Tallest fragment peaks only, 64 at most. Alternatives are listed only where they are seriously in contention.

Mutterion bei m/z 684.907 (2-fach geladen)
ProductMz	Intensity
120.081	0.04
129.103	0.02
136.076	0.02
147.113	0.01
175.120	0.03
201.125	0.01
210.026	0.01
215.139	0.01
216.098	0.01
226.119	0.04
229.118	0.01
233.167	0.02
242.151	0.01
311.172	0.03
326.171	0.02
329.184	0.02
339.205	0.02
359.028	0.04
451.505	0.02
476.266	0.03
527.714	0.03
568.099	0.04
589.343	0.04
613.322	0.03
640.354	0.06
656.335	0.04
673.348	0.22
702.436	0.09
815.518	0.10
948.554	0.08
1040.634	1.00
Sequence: QSLPQLLLAVMR
Match probability: 0.99
Modifications: none
Chemical formula: C61H109N17O16S
Intensity explained: 64%
Cleavages seen: 6 of 11
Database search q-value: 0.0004
Annotated peaks: 175.120 = y1+, 201.125 = SL internal, 216.098 = b2+, 226.119 = PQ internal, 242.151 = QL internal, 311.172 = b3-H2O+, 329.184 = b3+, 339.205 = LPQ internal, 476.266 = y4+, 702.436 = y6+, 815.518 = y7+, 1040.634 = y9+

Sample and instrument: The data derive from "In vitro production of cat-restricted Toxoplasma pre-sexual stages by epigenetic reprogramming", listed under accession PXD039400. Species listed for the study: Homo sapiens and Toxoplasma gondii RH. Proteins were digested with trypsin. The mass spectrometer was Q Exactive HF.